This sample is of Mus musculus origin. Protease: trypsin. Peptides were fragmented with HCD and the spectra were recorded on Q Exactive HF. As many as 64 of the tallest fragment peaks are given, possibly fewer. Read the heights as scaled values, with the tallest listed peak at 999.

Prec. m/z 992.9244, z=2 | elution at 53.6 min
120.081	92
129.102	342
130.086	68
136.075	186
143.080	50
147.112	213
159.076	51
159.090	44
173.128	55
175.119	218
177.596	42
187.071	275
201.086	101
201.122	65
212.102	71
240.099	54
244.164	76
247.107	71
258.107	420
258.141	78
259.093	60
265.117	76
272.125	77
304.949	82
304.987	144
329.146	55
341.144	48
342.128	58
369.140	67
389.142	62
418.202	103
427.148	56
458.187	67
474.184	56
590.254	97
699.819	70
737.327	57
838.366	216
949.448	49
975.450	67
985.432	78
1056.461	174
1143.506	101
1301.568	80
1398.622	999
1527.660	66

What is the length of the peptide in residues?
19 amino acid residues.

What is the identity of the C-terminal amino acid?
Arginine (R).

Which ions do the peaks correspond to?
175.119: y1, 418.202: y3, 590.254: y5, 737.327: y6, 838.366: y7, 985.432: y8, 1056.461: y9, 1143.506: y10, 1301.568: y12, 1398.622: y13, 699.819: y13++, 1527.660: y14, 187.071: b2, 258.107: b3, 329.146: b4, 458.187: b5, 240.099: b3-H2O, 159.076: a2, 143.080: int(AA), 201.086: int(EA), 259.093: int(EE), 272.125: int(EAA), 120.081: imm. F

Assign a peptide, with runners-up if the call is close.
GEAAEEPGTSAFTFGDENR
P(correct): 99%

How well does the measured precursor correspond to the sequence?
Theoretical m/z = 992.9296, thus error = -5.2 ppm.

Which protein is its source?
Scm polycomb group protein like 2 (Scml2, B1AVB3), residues 272 to 290.

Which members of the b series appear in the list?
b2, b3, b4 and b5.